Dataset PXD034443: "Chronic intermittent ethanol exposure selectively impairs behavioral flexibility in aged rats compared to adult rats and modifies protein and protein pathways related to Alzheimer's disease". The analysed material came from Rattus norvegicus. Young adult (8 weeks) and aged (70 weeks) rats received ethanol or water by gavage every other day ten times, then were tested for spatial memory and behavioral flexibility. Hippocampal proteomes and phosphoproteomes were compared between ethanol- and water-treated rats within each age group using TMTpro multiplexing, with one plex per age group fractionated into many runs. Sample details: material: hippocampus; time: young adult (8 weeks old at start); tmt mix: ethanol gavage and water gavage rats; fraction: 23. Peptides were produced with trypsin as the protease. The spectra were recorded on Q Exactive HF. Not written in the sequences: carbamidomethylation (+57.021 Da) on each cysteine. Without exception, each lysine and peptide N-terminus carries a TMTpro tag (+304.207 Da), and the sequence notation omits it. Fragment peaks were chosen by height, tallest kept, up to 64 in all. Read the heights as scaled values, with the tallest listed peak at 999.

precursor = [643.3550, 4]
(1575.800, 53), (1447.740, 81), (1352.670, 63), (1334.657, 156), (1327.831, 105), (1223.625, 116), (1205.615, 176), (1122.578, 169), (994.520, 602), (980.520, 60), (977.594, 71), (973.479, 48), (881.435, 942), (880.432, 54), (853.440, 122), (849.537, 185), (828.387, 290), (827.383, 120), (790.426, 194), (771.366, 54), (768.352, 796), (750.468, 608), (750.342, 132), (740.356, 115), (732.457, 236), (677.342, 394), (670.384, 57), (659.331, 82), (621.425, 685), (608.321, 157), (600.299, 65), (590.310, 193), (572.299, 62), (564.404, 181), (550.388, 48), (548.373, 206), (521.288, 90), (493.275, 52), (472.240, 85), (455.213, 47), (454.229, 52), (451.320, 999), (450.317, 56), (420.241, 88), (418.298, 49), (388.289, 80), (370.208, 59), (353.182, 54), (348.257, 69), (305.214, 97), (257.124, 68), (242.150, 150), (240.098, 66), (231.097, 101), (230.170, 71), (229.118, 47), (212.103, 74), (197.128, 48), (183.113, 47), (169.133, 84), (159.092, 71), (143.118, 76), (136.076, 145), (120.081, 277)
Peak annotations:
y1 +K	451.320
y2 +L	564.404
y3 +G	621.425
y4 +E	750.468
y5 +V	849.537
y6 +Q	977.594
b1 +D	420.241
b2 +T	521.288
b3 +S	608.321
b4 +C	768.352
b5 +L	881.435
b6 +L	994.520
b7 +Q	1122.578
b8 +T	1223.625
b9 +E	1352.670
y4-18	732.457
b3-18	590.310
b4-18	750.342
b8-18	1205.615
b9-18	1334.657
b10-18	1447.740
b11-18	1575.800
a4	740.356
a5	853.440
internal VE	229.118
internal TE	231.097
internal LQ	242.150
internal QQ	257.124
internal LQQ	370.208
internal LQTE	472.240
tag ion	305.214
Likeliest peptide: DTSCLLQTELQQVEGLK
Estimated confidence: 0.99
Intensity explained: 70%
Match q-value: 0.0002
Protein match: RUN and FYVE domain-containing protein 1 (Rufy1, F1LR42)
Protein positions: 573-589
Organism: Rattus norvegicus
Neutral mass: 2569.391 Da